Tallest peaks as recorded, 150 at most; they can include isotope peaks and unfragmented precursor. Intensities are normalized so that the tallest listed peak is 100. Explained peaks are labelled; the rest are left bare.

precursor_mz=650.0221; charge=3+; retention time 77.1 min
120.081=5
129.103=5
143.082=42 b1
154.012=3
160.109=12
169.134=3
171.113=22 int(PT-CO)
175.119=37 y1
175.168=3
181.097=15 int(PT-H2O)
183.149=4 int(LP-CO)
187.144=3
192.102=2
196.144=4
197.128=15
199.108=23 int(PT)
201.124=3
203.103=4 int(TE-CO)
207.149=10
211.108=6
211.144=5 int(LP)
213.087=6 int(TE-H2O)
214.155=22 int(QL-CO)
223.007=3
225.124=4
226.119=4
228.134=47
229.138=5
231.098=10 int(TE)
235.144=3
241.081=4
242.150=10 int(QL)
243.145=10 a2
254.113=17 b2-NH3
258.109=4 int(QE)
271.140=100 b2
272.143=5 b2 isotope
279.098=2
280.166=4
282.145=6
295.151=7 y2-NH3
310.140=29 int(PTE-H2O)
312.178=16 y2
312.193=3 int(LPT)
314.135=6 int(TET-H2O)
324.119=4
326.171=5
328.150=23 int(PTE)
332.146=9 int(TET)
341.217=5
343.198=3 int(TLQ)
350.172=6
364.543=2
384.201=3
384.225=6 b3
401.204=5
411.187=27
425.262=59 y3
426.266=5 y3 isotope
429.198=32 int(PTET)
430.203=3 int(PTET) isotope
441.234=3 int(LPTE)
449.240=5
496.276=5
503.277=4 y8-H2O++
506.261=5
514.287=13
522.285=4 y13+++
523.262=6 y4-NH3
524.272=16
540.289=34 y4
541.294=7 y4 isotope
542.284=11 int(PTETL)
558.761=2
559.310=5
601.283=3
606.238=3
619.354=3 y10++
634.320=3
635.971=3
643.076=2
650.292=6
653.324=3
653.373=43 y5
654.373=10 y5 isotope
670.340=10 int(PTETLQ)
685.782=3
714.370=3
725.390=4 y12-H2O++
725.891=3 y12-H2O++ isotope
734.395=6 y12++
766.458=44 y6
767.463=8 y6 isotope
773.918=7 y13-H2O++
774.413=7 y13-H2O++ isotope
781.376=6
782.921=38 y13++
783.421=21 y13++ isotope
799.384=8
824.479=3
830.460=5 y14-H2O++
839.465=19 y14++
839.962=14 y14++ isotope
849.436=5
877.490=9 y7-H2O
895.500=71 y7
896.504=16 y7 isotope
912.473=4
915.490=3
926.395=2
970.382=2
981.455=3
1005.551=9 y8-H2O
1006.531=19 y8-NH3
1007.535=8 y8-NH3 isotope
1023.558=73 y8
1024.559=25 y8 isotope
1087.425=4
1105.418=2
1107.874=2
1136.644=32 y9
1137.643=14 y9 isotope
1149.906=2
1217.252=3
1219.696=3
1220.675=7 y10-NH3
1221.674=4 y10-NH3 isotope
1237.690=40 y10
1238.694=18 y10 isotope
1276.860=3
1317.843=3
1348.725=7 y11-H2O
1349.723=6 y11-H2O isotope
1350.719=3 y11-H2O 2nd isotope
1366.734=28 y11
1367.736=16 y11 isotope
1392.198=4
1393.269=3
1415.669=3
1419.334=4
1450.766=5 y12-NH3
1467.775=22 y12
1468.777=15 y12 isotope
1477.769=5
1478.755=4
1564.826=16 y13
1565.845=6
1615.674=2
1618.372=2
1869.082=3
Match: (carb)-VQLPTETLQELLDLHR
Confidence in the match: 99%
Molecular formula: C85H142N24O28
Explained intensity: 77%
Cleavages seen: 15 of 15
Neutral mass: 1947.044 Da

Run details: Sample source (organism): Homo sapiens. Sample details: clinical group: histologically normal; time: adult; material: CD4+ T cells; extract: basic reversed-phase peptide fractionation; method: basic reversed-phase fractionation, LTQ Orbitrap Elite; fraction: 01. The sample was digested using trypsin. Ion dissociation was performed by HCD.